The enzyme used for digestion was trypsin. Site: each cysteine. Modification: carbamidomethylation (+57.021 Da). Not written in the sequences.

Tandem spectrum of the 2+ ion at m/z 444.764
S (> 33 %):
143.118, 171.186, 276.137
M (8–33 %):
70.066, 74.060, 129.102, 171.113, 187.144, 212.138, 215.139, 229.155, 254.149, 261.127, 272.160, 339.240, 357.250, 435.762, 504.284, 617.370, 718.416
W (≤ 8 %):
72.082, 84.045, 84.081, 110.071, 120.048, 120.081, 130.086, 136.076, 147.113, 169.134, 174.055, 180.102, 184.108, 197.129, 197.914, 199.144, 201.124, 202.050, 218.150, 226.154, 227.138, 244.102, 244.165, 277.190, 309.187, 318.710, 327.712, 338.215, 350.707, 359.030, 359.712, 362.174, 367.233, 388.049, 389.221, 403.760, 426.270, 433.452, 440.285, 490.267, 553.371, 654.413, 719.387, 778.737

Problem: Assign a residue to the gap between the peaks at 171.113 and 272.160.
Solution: Subtraction gives 101.047, which matches the residue mass of threonine (T) (101.048).

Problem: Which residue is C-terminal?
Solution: Leucine or isoleucine (L/I).

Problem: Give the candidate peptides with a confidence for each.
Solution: {"GLTLM[Oxidation]KPL": "high"}

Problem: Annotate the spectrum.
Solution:
a(2) 143.118
M[Oxidation]K internal 276.137
y(4) 504.284
b(2) 171.113
LT-CO internal 187.144
y(2) 229.155
y(3) 357.250
y(6) 718.416
imm P 70.066
LM[Oxidation] internal 261.127
LT internal 215.139
y(5) 617.370
y(3)-H2O 339.240
precursor-H2O^2+ 435.762
b(3) 272.160
imm T 74.060
b(3)-H2O 254.149
y(5)^2+ 309.187
TLM[Oxidation] internal 362.174
y(6)^2+ 359.712
y(6)-CH4SO 654.413
imm K-NH3 84.081
KP internal 226.154
TLM[Oxidation]K internal 490.267
b(4)-H2O 367.233
LM[Oxidation]K internal 389.221
a(3) 244.165
y(4)-CH4SO 440.285
LT-H2O internal 197.129
y(6)-H2O^2+ 350.707
y(5)-CH4SO 553.371
y(5)-CH4SO^2+ 277.190
y(6)-CH4SO^2+ 327.712

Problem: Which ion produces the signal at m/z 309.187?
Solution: What appears at m/z 309.187 is y(5)^2+, namely the last 5 residues (LMKPL), charge 2+.

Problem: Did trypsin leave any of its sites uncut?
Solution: No site was missed.